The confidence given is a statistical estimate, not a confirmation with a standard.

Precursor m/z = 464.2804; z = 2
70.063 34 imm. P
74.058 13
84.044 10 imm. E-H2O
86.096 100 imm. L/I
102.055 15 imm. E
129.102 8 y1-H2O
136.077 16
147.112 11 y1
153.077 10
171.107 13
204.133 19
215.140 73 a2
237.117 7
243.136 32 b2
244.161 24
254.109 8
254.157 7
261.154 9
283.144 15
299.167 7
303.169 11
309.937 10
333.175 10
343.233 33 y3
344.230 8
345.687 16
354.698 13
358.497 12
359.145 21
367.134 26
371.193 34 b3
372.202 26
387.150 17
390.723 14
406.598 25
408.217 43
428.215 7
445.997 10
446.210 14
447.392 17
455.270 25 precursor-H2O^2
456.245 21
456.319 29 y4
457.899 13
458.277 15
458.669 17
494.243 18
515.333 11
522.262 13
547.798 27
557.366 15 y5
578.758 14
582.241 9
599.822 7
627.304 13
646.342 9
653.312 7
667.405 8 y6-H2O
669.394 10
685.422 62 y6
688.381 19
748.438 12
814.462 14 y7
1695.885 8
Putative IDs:
- LEQTLPVK - 0.99
Modifications: none | Theoretical neutral mass: 926.5437 Da | Intensity explained: 42% | Residues the ladder does not order: P6-V7

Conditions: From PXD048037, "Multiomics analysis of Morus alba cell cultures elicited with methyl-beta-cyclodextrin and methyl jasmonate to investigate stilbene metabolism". The sample was obtained from Morus alba. Protease used: trypsin. The mass spectrometer used was 6550 iFunnel Q-TOF LC/MS, with CID as the fragmentation method.